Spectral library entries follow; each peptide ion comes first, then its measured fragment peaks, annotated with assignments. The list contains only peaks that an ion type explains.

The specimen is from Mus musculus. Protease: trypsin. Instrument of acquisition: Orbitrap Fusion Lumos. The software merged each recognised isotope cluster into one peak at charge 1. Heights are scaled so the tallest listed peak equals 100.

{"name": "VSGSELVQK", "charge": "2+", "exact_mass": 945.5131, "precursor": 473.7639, "masses": [129.102,130.086,147.113,159.113,187.107,226.118,258.144,275.171,374.239,465.247,573.286,616.367,703.398,760.424,829.438,847.451], "heights": [32,6,16,25,28,3,8,4,3,7,4,6,5,75,4,100], "annotation": ["y1-H2O","y1-NH3","y1","a2","b2","b3-H2O","y2-NH3","y2","y3","precursor-NH3^2","b6","y5","y6","y7","y8-H2O","y8"]}
Certainty: secure

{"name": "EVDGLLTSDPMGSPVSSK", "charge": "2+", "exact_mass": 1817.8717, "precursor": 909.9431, "masses": [129.102,201.123,211.107,215.140,229.118,234.145,286.139,321.177,326.134,383.155,385.209,399.223,401.166,486.257,496.239,514.252,517.297,599.341,604.331,627.334,661.352,710.374,728.379,797.402,889.443,901.434,930.433,1004.470,1091.501,1192.549,1287.621,1305.633,1590.766], "heights": [1,4,3,3,2,1,8,9,1,12,2,6,10,11,11,16,24,3,1,4,10,3,4,1,90,4,2,15,47,100,5,66,5], "annotation": ["y1-H2O","a2","b2-H2O","int. LT","b2","y2","int. DGL","y3","b3-H2O","b4-H2O","int. VDGL","int. DGLL","b4","a5","b5-H2O","b5","y5","a6","y6","b6","y7","b7-H2O","b7","b8-H2O","y9","precursor-NH3^2","b9","y10","y11","y12","y13-H2O","y13","y16"]}
Certainty: secure

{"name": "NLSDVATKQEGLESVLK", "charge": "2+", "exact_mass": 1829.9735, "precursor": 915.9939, "masses": [200.139,228.134,260.196,430.193,446.296,529.260,745.444,1002.546,1086.536,1130.641,1231.687,1302.722,1401.794,1603.850,1830.980], "heights": [1,2,1,2,1,1,1,3,1,3,4,7,3,8,100], "annotation": ["a2","b2","y2","b4","y4","b5","y7","y9","b10","y10","y11","y12","y13","y15","precursor"]}
Certainty: secure

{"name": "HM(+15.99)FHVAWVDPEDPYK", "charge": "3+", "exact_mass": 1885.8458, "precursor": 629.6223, "masses": [110.071,120.080,129.102,130.086,136.075,147.113,159.092,227.102,230.128,258.123,285.101,342.129,389.217,401.181,407.228,457.157,505.231,522.254,541.232,569.228,574.764,604.300,640.301,668.296,675.335,711.338,739.332,740.814,748.350,863.377,897.417,925.412,962.445,1024.480,1075.510,1131.498,1139.509,1148.525,1219.560,1749.789,1886.847], "heights": [5,4,11,3,3,7,21,2,3,7,2,9,1,2,42,4,3,4,1,43,2,4,13,41,11,1,95,2,100,67,24,54,52,16,7,5,8,53,26,4,62], "annotation": ["imm. H","imm. F","y1-H2O","y1-NH3","imm. Y","y1","imm. W","int. PE","int. AW-CO","int. AW","b2","int. DPE","y3-H2O","int. WVD","y3","int. DPED","y4-NH3","y4","a4","b4","y9^2","b5-CH4SO","a5","b5","b6-CH4SO","a6","b6","b12^2","y6","y7","a7","b7","y8","b8","b9-CH4SO","y9-NH3","b9","y9","y10","y14","precursor"]}
Certainty: secure

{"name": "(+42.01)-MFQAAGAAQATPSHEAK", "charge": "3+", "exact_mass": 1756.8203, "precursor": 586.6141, "masses": [110.071,120.081,129.066,129.102,146.063,147.112,173.092,174.058,200.103,201.087,201.123,218.149,271.140,276.134,321.125,342.176,347.170,347.191,449.185,475.738,476.230,520.221,571.284,668.335,710.353,769.382,822.408,840.419,951.448,968.478,1039.515,1110.553,1149.558,1167.573,1220.595,1238.608,1291.631,1309.647,1419.696,1420.684,1437.707,1567.750,1584.774], "heights": [5,49,3,5,6,4,4,3,11,8,6,4,11,48,6,5,7,2,10,2,2,12,4,56,7,31,3,39,9,17,28,4,2,32,7,42,14,100,6,32,23,11,31], "annotation": ["imm. H","imm. F","int. AG","y1-H2O","a1","y1","int. AT","b1","int. QA","int. EA","y2-NH3","y2","int. QAA","int. FQ","b2","int. AAQA","int. FQA","y3","b3","y9-H2O^2","y9-NH3^2","b4","y5","y6","y15-H2O^2","y7","y8-H2O","y8","y9-NH3","y9","y10","y11","y12-H2O","y12","y13-H2O","y13","y14-H2O","y14","y15-H2O","y15-NH3","y15","y16-NH3","y16"]}
Certainty: secure

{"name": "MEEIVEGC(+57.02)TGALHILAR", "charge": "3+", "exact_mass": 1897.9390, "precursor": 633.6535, "masses": [175.119,185.165,201.123,213.159,215.138,229.118,233.095,243.133,246.155,259.092,261.090,342.201,354.166,359.240,372.175,390.132,425.766,471.245,472.323,475.222,503.216,602.282,609.381,722.466,793.504,850.525,951.571,1111.600,1168.624,1279.653,1297.665,1396.734,1509.818,1620.852,1638.860,1749.890,1767.903], "heights": [4,2,3,1,4,4,17,4,2,3,26,2,1,7,3,39,3,1,7,5,10,3,16,8,4,16,19,10,68,18,76,100,27,12,48,5,15], "annotation": ["y1","int. IV-CO","int. VE-CO","int. IV","int. EI-CO","int. VE","a2","int. EI","y2","int. EE","b2","int. EIV","int. EEI-H2O","y3","int. EEI","b3","y8^2","int. EEIV","y4","a4","b4","b5","y5","y6","y7","y8","y9","y10","y11","y12-H2O","y12","y13","y14","y15-H2O","y15","y16-H2O","y16"]}
Certainty: secure